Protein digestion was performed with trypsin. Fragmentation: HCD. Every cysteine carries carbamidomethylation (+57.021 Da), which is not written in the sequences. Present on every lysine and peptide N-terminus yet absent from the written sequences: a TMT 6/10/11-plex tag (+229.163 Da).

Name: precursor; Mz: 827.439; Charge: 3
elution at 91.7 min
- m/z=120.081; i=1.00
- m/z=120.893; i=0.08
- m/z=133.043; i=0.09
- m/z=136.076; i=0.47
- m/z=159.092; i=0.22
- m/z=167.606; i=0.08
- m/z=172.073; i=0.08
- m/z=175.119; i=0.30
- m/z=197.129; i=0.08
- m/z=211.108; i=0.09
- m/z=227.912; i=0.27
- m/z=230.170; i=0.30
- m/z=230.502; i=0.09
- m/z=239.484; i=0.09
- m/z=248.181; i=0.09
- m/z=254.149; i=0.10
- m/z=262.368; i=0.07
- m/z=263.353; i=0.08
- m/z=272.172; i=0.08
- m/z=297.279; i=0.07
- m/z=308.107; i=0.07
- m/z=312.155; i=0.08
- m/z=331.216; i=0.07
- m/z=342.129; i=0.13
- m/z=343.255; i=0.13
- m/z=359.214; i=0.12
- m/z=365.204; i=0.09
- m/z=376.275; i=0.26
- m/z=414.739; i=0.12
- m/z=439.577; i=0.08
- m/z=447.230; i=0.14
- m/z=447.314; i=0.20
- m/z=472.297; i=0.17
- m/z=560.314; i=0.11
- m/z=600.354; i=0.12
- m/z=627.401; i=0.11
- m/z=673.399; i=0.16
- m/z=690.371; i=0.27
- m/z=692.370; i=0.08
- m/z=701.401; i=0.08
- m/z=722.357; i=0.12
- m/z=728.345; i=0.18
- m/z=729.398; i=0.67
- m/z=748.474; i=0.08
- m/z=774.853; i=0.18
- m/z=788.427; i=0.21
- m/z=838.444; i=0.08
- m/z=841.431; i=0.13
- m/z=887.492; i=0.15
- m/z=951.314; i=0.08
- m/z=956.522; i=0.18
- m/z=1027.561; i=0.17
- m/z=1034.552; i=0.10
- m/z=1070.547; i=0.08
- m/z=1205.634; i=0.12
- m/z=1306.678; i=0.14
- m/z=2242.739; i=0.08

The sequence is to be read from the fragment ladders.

For precursor m/z 827.439 and charge 3+: neutral mass 2479.295 Da.

y-ion series, C-terminus onward, starting at 19.018 (water plus a proton):
y1 175.119: +156.101 = R
y(n) 447.230: +272.111 = an open gap
y(n) 560.314: +113.084 = L/I
y(n) 673.399: +113.085 = L/I
y(n) 788.427: +115.028 = D
y(n) 887.492: +99.065 = V
y(n) 1034.552: +147.060 = F
y(n) 1205.634: +171.082 = perhaps G + N (order unknown)
y(n) 1306.678: +101.044 = T
Difference between MH+ and the last y ion: 1173.62 = an open gap

For the b series, read from the N-terminus and start from a proton (1.007):
b1 359.214: +358.207 = E with the terminal +229.16
b2 472.297: +113.083 = L/I
b3 600.354: +128.057 = Q
b4 729.398: +129.044 = E
b6 956.522: +227.124 = perhaps A + R, or L/I + N, or Q + V (order unknown)
b7 1027.561: +71.039 = A

Across the two ladders, b 1027.561 to the complement of y 1306.678: 147.07 = F

The steps fix ELQE(227.124 Da)AFT(171.082 Da)FVDLL(272.111 Da)R, where a mass stands for residues that they leave open. L stands for leucine or isoleucine, which have the same mass.

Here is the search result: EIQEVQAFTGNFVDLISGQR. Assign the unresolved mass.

227.124: VQ, 227.127 by calculation
171.082: GN, 171.064 by calculation
272.111: SGQ, 272.112 by calculation
Total: 2479.291 Da calculated, 2479.295 Da from the precursor.

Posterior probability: 99%
Marked peaks: 120.08: imm(F) | 172.07: internal-GN | 175.12: y(1) | 230.17: cleaved tag | 331.22: a(1) | 359.21: b(1) | 447.23: y(4) | 472.30: b(2) | 560.31: y(5) | 600.35: b(3) | 673.40: y(6) | 701.40: a(4) | 729.40: b(4) | 788.43: y(7) | 887.49: y(8) | 956.52: b(6) | 1027.56: b(7) | 1034.55: y(9) | 1205.63: y(11) | 1306.68: y(12)